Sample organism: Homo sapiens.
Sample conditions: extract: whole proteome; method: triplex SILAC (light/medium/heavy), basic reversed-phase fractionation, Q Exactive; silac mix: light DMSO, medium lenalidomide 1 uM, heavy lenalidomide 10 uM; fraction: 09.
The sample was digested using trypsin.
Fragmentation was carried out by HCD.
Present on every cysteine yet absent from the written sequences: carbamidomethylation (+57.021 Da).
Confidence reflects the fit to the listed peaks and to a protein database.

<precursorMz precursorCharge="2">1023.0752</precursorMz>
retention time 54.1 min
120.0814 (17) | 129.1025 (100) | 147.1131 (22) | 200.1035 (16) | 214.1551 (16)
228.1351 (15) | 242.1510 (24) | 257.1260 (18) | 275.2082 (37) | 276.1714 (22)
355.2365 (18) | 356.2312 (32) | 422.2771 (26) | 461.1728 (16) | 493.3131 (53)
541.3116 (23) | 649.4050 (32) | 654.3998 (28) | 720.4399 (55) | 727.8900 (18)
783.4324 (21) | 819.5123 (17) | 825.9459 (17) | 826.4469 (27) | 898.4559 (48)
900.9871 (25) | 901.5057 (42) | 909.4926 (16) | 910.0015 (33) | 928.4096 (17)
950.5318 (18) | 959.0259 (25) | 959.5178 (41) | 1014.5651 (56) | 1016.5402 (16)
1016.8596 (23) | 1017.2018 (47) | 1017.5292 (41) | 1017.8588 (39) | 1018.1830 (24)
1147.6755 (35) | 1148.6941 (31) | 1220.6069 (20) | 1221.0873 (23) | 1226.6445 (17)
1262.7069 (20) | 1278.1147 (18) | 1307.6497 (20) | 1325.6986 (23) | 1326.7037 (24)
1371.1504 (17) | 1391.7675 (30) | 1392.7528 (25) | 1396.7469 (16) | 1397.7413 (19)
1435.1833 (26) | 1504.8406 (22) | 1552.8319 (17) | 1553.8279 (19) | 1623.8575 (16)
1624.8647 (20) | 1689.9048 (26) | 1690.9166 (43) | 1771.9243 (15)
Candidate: KVQGGALEDSQLVAGVAFKK
Certainty: almost certain, 99%
Modifications: none
Calculated mass: 2044.1317 Da
Precursor mass error: +2.0 ppm
Matched intensity: 63%
Species: Homo sapiens
Order not shown by the fragments: G4-A6, S10-L12, G15-V16
Identified fragments:
Imm-F: 120.0814
y1-H2O: 129.1025
y1: 147.1131
internal QL-CO: 214.1551
internal VQ: 228.1351
internal QL: 242.1510
y2: 275.2082
internal FK: 276.1714
b3: 356.2312
y3: 422.2771
y4: 493.3131
b6: 541.3116
y6: 649.4050
b7: 654.3998
y7: 720.4399
b8: 783.4324
y8: 819.5123
b9: 898.4559
y18-NH3 2+: 900.9871
y18 2+: 909.4926
y18 2+ M+1: 910.0015
y19 2+: 959.0259
parent-NH3 2+: 1014.5651
y11: 1147.6755
b12: 1226.6445
y12: 1262.7069
b13: 1325.6986
b13 M+1: 1326.7037
y13: 1391.7675
b14: 1396.7469
b14 M+1: 1397.7413
y14: 1504.8406
b16: 1552.8319
b16 M+1: 1553.8279
b17: 1623.8575
b17 M+1: 1624.8647
y17: 1689.9048
y17 M+1: 1690.9166